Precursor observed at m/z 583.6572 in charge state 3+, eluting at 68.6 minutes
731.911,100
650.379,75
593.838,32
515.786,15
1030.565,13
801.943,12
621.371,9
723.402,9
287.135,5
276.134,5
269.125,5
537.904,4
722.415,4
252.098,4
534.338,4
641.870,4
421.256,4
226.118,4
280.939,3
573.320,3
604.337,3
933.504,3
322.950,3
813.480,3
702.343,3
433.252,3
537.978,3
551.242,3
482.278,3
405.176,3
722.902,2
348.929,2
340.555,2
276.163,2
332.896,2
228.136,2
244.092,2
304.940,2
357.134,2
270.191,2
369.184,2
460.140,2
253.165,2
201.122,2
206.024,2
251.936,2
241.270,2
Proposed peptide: [Carbamyl]-SRYLRPPNTSLFVR
P(correct): 99%
Alternative assignments: n/a
Molecular formula: C78H125N25O21; Calculated monoisotopic mass: 1747.9482 Da; Error: +0.9 ppm; Backbone bonds with an ion: 9 of 13; Organism: Homo sapiens; Observed mass: 1747.950 Da; Order not shown by the fragments: S1-R2, P7-N8, F12-R14
Interpreted peaks: 421.256 (y3) | 534.338 (y4) | 621.371 (y5) | 722.415 (y6) | 933.504 (y8) | 1030.565 (y9) | 515.786 (y9^2) | 593.838 (y10^2) | 650.379 (y11^2) | 731.911 (y12^2) | 604.337 (y5-17) | 641.870 (y11-17^2) | 722.902 (y12-18^2) | 723.402 (y12-17^2) | 201.122 (int SL) | 270.191 (int LR) | 433.252 (int RYL)

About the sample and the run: The sample derives from Homo sapiens. Recorded for this sample: material: exosomes (extracellular vesicles) from AML blasts; clinical group: acute myeloid leukemia; method: LC-MS/MS, Q Exactive. Digested with trypsin. Peptides were fragmented with HCD.